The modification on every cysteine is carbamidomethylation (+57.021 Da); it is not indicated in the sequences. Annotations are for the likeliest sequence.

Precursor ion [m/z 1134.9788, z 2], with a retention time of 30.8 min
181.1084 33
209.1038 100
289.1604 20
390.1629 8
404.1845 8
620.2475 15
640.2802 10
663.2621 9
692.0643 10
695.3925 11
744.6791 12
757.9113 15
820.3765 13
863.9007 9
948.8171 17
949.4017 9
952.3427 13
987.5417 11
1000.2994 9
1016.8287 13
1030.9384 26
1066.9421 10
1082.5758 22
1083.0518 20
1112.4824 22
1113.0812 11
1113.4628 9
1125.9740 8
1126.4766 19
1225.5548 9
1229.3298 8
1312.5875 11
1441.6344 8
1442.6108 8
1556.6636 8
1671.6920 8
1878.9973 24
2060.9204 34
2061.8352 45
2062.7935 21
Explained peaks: 289.1604 -> y3 +GGR; 404.1845 -> y4 +D; 820.3765 -> y8; 1112.4824 -> y10 +YE; 1225.5548 -> y11 +I; 1312.5875 -> y12 +S; 1441.6344 -> y13 +E; 1556.6636 -> y14 +D; 1671.6920 -> y15 +D; 1030.9384 -> y18^2 +PYE; 209.1038 -> b2 +HA; 181.1084 -> a2; 1125.9740 -> parent-H2O^2; 1126.4766 -> parent-NH3^2; 390.1629 -> internal-PYE
Peptide: HAPYEDDESIYETVSEDGGR [secure]
Modifications: none | Mass error: -1.1 ppm | Matched intensity: 44% | Backbone bonds with an ion: 10 of 19 | Neutral mass: 2267.943 Da | Order not fixed by the main ion series: H1-A2, P3-E5, Y11-E12, T13-E16, G18-R20

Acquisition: Protease for the digest: trypsin. The instrument was LTQ Orbitrap Elite, and the fragmentation method was HCD.